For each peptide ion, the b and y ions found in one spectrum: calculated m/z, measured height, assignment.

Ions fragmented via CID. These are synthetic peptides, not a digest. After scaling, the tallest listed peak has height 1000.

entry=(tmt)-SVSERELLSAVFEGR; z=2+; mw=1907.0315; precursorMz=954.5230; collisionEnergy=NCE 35
317.20; 170 <b1>
361.18; 30 <y3>
416.27; 220 <b2>
503.30; 200 <b3>
508.25; 170 <y4>
515.79; 50 <b7 2+>
572.33; 90 <b8 2+>
607.32; 200 <y5>
615.85; 100 <b9 2+>
632.35; 530 <b4>
638.85; 530 <y11 2+>
651.37; 510 <b10 2+>
678.36; 210 <y6>
700.90; 780 <b11 2+>
703.38; 60 <y12 2+>
746.89; 470 <y13 2+>
765.39; 340 <y7>
774.44; 570 <b12 2+>
788.45; 310 <b5>
796.43; 230 <y14 2+>
838.96; 900 <b13 2+>
867.47; 1000 <b14 2+>
878.47; 320 <y8>
917.49; 280 <b6>
991.56; 500 <y9>
1030.57; 120 <b7>
1120.60; 540 <y10>
1143.66; 230 <b8>
1230.69; 80 <b9>
1276.70; 260 <y11>
1301.73; 180 <b10>
1400.79; 260 <b11>
1405.74; 20 <y12>
1492.78; 20 <y13>
1547.86; 150 <b12>
1676.91; 690 <b13>
1733.93; 320 <b14>

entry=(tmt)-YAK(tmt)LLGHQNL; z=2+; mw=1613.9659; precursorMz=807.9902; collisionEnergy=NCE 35
374.20; 20 <y3>
393.23; 90 <b1>
464.27; 40 <b2>
511.26; 60 <y4>
524.35; 60 <b5 2+>
552.86; 60 <b6 2+>
568.28; 90 <y5>
611.88; 20 <y9 2+>
621.39; 440 <b7 2+>
681.37; 50 <y6>
685.42; 680 <b8 2+>
742.44; 1000 <b9 2+>
794.45; 40 <y7>
821.53; 100 <b3>
934.61; 140 <b4>
1047.70; 250 <b5>
1104.72; 140 <b6>
1151.71; 40 <y8>
1222.75; 60 <y9>
1241.78; 80 <b7>

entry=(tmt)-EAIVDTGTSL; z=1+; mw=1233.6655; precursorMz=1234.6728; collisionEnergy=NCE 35
359.21; 60 <b1>
430.25; 180 <b2>
543.33; 340 <b3>
642.40; 290 <b4>
757.43; 1000 <b5>
858.48; 210 <b6>
915.50; 170 <b7>
1016.55; 290 <b8>
1103.58; 210 <b9>

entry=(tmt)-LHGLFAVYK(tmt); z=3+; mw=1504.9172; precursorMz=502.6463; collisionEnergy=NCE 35
269.17; 10 <b3 2+>
270.17; 10 <y2 2+>
319.71; 20 <y3 2+>
325.71; 70 <b4 2+>
376.28; 200 <y1>
399.25; 320 <b5 2+>
428.76; 30 <y5 2+>
434.77; 1000 <b6 2+>
480.31; 10 <b2>
484.30; 480 <b7 2+>
485.30; 340 <y6 2+>
537.33; 10 <b3>
539.34; 660 <y2>
565.83; 100 <b8 2+>
638.41; 180 <y3>
650.42; 60 <b4>
709.44; 70 <y4>
797.49; 20 <b5>
856.51; 10 <y5>
868.52; 30 <b6>

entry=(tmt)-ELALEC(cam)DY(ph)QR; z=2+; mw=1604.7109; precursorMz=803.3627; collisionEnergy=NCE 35
303.18; 20 <y2>
359.21; 470 <b1>
472.30; 430 <b2>
475.66; 10 <y6 2+>
543.33; 660 <b3>
546.21; 950 <y3>
624.26; 20 <y9 2+>
656.42; 470 <b4>
661.23; 130 <y4>
785.46; 850 <b5>
821.26; 230 <y5>
945.49; 110 <b6>
950.31; 90 <y6>
1060.52; 1000 <b7>
1063.39; 450 <y7>
1134.43; 390 <y8>
1247.51; 300 <y9>
1303.55; 90 <b8>
1431.61; 170 <b9>

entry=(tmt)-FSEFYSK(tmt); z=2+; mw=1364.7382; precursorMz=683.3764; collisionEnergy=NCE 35
376.28; 270 <y1>
377.24; 560 <b1>
463.31; 540 <y2>
464.27; 510 <b2>
593.31; 620 <b3>
626.37; 450 <y3>
740.38; 270 <b4>
773.44; 500 <y4>
902.48; 140 <y5>
903.45; 410 <b5>
989.51; 360 <y6>
990.48; 1000 <b6>

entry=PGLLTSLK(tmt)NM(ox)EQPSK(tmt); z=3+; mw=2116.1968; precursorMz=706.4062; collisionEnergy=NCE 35
268.17; 70 <b3>
280.68; 20 <y3 2+>
376.28; 80 <y1>
381.25; 60 <b4>
463.31; 50 <y2>
482.30; 40 <b5>
520.34; 140 <b8 2+>
539.77; 20 <y7 2+>
560.36; 1000 <y3>
569.33; 40 <b6>
577.36; 70 <b9 2+>
650.88; 80 <b10 2+>
682.41; 30 <b7>
688.42; 200 <y4>
715.40; 80 <b11 2+>
718.40; 180 <y8 2+>
774.94; 130 <y9 2+>
779.43; 660 <b12 2+>
817.46; 110 <y5>
818.46; 310 <y10 2+>
827.96; 10 <b13 2+>
868.98; 380 <y11 2+>
871.47; 30 <b14 2+>
925.53; 70 <y12 2+>
964.50; 20 <y6>
982.07; 60 <y13 2+>
1010.58; 20 <y14 2+>
1039.67; 50 <b8>
1078.54; 90 <y7>
1153.71; 10 <b9>
1429.79; 10 <b11>

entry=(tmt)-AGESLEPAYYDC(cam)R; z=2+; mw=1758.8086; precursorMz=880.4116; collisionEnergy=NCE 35
301.21; 50 <b1>
335.15; 490 <y2>
358.23; 50 <b2>
472.70; 20 <y7 2+>
487.27; 420 <b3>
574.30; 120 <b4>
613.24; 60 <y4>
637.28; 20 <y10 2+>
687.39; 160 <b5>
701.80; 20 <y11 2+>
730.31; 40 <y12 2+>
776.30; 50 <y5>
816.43; 1000 <b6>
847.34; 100 <y6>
913.48; 20 <b7>
944.39; 550 <y7>
984.52; 100 <b8>
1073.44; 150 <y8>
1147.58; 120 <b9>
1186.52; 90 <y9>
1273.55; 130 <y10>
1310.65; 30 <b10>
1402.59; 50 <y11>
1425.67; 610 <b11>
1459.62; 60 <y12>
1585.70; 60 <b12>